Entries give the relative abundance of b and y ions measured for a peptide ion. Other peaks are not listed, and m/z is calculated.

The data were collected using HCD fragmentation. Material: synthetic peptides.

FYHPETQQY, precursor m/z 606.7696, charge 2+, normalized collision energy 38
182.08 41 y1
273.13 2 b4 2+
310.14 12 y2
311.14 2 b2
337.65 3 b5 2+
388.17 3 b6 2+
438.20 7 y3
448.20 100 b3
452.20 1 b7 2+
545.25 1 b4
674.29 15 b5
775.34 10 b6
903.40 6 b7

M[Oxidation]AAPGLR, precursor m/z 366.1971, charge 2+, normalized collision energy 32
175.12 35 y1
219.08 31 b2
221.64 17 y4 2+
257.16 2 y5 2+
288.20 2 y2
290.12 10 b3
345.22 11 y3
442.28 100 y4
513.31 29 y5
584.35 17 y6

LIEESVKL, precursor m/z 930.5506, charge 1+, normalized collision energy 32
227.18 54 b2
260.20 100 y2
356.22 47 b3
359.27 21 y3
446.30 37 y4
485.26 39 b4
572.29 46 b5
575.34 27 y5
671.36 13 b6
704.38 31 y6
799.46 6 b7
817.47 24 y7

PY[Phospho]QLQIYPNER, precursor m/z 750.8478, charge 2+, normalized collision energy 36
175.12 26 y1
304.16 4 y2
341.09 87 b2
418.20 4 y3
469.15 100 b3
515.26 73 y4
582.23 29 b4
678.32 70 y5
710.29 19 b5
791.40 50 y6
823.38 4 b6
919.46 56 y7
1032.55 45 y8
1160.61 31 y9
1403.64 10 y10

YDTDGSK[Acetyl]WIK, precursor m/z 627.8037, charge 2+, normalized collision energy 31
147.11 31 y1
260.20 20 y2
279.10 83 b2
380.15 7 b3
380.72 1 y6 2+
438.23 1 y7 2+
446.28 27 y3
488.76 4 y8 2+
495.17 3 b4
616.38 15 y4
703.41 15 y5
760.44 77 y6
809.33 1 b7
875.46 52 y7
976.51 100 y8
995.41 2 b8
1091.54 50 y9

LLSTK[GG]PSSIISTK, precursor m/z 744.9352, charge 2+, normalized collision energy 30
147.11 7 y1
227.18 17 b2
248.16 5 y2
314.21 5 b3
335.19 14 y3
448.28 6 y4
537.81 18 y9 2+
588.34 8 y10 2+
631.85 16 y11 2+
657.39 7 b5
688.39 7 y12 2+
735.42 4 y7
832.48 100 y8
928.51 3 b8
1074.62 8 y9
1175.66 6 y10
1262.70 17 y11

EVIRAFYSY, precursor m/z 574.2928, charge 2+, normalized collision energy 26
182.08 100 y1
229.12 8 b2
269.11 67 y2
358.71 2 b6 2+
432.18 9 y3
440.24 3 b7 2+
483.76 4 b8 2+
498.30 3 b4
569.34 3 b5
716.41 24 b6
806.38 9 y6
879.47 59 b7
919.47 22 y7
966.50 51 b8

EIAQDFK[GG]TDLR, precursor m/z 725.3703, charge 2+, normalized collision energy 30
175.12 24 y1
243.13 31 b2
288.20 74 y2
314.17 6 b3
403.23 10 y3
504.28 35 y4
504.76 5 y7 2+
557.26 5 b5
568.79 20 y8 2+
604.31 49 y9 2+
660.85 6 y10 2+
704.33 6 b6
746.42 43 y5
893.48 51 y6
1008.51 100 y7
1136.57 44 y8
1207.61 65 y9

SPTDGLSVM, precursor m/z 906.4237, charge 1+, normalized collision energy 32
185.09 36 b2
286.14 36 b3
401.17 56 b4
458.19 100 b5
571.27 95 b6
658.30 45 b7
757.37 20 b8

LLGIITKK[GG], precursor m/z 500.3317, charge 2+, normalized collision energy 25
227.18 36 b2
261.16 3 y1
284.20 19 b3
358.74 1 y5 2+
387.25 3 y6 2+
389.25 4 y2
397.28 12 b4
443.79 9 y7 2+
490.30 16 y3
510.36 2 b5
603.38 51 y4
716.47 8 y5
773.49 100 y6
886.57 8 y7

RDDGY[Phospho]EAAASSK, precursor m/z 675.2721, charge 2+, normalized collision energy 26
147.11 29 y1
234.14 73 y2
272.14 59 b2
321.18 79 y3
387.16 70 b3
392.21 55 y4
479.67 26 b8 2+
534.29 17 y6
816.26 17 b6
887.29 27 b7
958.33 56 b8
963.38 67 y9
1029.37 100 b9
1078.41 68 y10
1116.40 26 b10

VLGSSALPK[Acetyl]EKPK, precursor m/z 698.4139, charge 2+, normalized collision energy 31
213.16 29 b2
244.17 10 y2
270.18 5 b3
515.28 7 b6
563.83 9 y10 2+
592.34 34 y11 2+
648.88 29 y12 2+
768.46 100 y6
881.55 26 y7
952.58 9 y8
1039.61 24 y9
1183.67 78 y11

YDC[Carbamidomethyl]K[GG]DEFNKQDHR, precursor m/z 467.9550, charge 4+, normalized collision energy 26
175.12 15 y1
279.10 51 b2
312.18 81 y2
341.14 11 b4 2+
342.18 6 y5 2+
358.51 11 y8 3+
396.85 6 y9 3+
398.65 18 b5 2+
399.20 28 y6 2+
427.20 19 y3
439.13 11 b3
472.74 82 y7 2+
477.56 9 y10 3+
530.91 92 y11 3+
537.26 52 y8 2+
555.26 31 y4
569.25 100 y12 3+
594.77 89 y9 2+
681.27 6 b4
683.36 7 y5
715.84 13 y10 2+

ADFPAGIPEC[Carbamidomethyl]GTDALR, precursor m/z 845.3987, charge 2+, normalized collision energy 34
175.12 6 y1
187.07 2 b2
288.20 2 y2
334.14 2 b3
359.24 13 y3
431.19 1 b4
509.73 5 y9 2+
559.25 4 b6
632.34 3 y6
672.34 3 b7
678.83 1 y13 2+
792.37 8 y7
921.41 2 y8
1018.46 100 y9
1131.55 3 y10
1188.57 11 y11
1259.60 7 y12
1356.66 7 y13